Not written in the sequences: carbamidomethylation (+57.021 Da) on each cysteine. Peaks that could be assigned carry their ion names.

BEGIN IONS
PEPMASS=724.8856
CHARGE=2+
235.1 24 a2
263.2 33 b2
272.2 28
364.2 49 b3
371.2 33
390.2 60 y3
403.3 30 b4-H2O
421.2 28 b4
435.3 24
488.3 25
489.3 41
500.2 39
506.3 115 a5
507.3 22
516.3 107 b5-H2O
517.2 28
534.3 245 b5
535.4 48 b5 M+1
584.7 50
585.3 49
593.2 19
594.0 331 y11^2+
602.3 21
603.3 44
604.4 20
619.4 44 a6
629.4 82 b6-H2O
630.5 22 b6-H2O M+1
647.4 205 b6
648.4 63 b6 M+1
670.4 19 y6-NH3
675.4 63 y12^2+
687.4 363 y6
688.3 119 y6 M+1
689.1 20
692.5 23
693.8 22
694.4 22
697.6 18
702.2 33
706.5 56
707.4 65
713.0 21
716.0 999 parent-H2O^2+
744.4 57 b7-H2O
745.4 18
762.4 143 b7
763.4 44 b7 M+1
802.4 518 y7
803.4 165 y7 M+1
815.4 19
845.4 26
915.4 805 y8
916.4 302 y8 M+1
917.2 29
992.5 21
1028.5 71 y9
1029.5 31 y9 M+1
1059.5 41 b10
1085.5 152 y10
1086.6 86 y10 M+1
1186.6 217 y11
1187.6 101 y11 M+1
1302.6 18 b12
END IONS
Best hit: VYTGIIDPSLNEK
Match confidence: 99%
Modified residues: none; Molecular formula: C65H105N15O22; Calculated monoisotopic mass: 1447.7559 Da; Share of listed intensity explained: 87%; Bonds covered: 9 of 12; Species: Ceratopteris richardii

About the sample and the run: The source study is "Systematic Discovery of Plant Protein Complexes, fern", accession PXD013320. The sample was obtained from Ceratopteris richardii. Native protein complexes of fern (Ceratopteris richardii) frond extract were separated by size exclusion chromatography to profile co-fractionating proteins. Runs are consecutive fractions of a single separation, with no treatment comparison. Conditions of this sample: run type: fraction series; material: frond extract; extract: native extract, size exclusion chromatography. Digested with trypsin. Instrument: Orbitrap Fusion. Fragment m/z values are accurate only to about 0.5.